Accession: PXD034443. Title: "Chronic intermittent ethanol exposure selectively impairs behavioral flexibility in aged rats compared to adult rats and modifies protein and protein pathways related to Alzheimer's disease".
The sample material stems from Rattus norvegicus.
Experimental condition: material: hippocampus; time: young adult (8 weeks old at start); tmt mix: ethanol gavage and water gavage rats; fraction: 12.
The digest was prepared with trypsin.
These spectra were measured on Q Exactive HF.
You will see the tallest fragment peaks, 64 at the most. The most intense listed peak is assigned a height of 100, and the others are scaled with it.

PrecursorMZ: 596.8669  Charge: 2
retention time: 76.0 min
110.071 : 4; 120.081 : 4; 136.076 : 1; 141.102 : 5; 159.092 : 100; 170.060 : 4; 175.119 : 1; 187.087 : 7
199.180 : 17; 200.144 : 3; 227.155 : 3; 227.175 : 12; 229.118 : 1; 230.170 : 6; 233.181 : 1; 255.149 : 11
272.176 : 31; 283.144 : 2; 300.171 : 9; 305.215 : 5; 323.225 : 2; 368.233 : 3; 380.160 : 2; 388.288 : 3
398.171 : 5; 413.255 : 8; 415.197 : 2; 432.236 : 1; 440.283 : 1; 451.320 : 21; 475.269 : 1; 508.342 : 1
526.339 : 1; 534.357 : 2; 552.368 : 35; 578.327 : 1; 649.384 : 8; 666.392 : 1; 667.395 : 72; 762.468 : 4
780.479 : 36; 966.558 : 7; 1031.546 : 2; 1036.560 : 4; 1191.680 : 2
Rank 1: LLWIDTK[TMTpro]
How sure: 98%
PTMs: a TMTpro tag on K7
Monoisotopic mass: 1191.7188 Da
Error: +0.4 ppm
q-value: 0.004
Observed mass: 1191.719 Da
Assigned peaks: {"imm. W": 159.092, "y3": 667.395, "y4": 780.479, "y2": 552.368, "int(LW-CO)": 272.176, "y1": 451.320, "a2": 199.180, "b2": 227.175, "int(LW)": 300.171, "b3": 413.255, "y3-H2O": 649.384, "y5": 966.558, "tag ion": 305.215, "y4-H2O": 762.468, "int(WID)": 415.197, "y2-H2O": 534.357, "y5-NH3 2+": 475.269, "int(ID)": 229.118, "b4": 526.339}